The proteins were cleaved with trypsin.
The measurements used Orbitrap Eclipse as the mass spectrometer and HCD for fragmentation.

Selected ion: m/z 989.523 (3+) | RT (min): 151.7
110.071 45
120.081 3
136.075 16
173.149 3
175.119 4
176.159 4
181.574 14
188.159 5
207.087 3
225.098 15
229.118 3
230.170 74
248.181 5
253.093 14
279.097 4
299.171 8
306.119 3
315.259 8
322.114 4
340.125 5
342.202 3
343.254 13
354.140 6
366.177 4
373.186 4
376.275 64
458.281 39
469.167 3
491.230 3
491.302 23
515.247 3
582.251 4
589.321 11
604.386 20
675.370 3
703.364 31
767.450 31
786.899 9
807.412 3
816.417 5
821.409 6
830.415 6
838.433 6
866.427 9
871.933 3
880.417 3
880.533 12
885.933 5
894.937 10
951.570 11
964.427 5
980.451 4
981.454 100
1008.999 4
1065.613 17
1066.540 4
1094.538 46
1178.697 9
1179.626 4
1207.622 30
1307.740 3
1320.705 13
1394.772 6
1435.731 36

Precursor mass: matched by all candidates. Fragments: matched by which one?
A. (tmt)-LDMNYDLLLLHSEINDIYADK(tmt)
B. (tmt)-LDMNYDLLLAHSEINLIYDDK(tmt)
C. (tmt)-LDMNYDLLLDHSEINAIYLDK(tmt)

Choice C, (tmt)-LDMNYDLLLDHSEINAIYLDK(tmt).

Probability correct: 99%
Matched peaks: imm. H = 110.07; imm. Y = 136.08; internal-HS-H2O = 207.09; internal-HS = 225.10; internal-DL = 229.12; whole tag = 230.17; internal-DH = 253.09; internal-YD = 279.10; internal-INA = 299.17; a1 = 315.26; internal-DHS-H2O = 322.11; internal-DHS = 340.13; internal-DLL = 342.20; b1 = 343.25; internal-HSE = 354.14; internal-LDH = 366.18; y1 = 376.28; b2 = 458.28; internal-DHSE = 469.17; y2 = 491.30; b3 = 589.32; y3 = 604.39; a4 = 675.37; b4 = 703.36; y4 = 767.45; b11++ = 786.90; b12-H2O++ = 821.41; b12++ = 830.42; a5 = 838.43; b5 = 866.43; y5 = 880.53; b13-H2O++ = 885.93; b13++ = 894.94; y6 = 951.57; b6-NH3 = 964.43; b6 = 981.45; y7 = 1065.61; a7 = 1066.54; b7 = 1094.54; y8 = 1178.70; a8 = 1179.63; b8 = 1207.62; y9 = 1307.74; b9 = 1320.71; y10 = 1394.77; b10 = 1435.73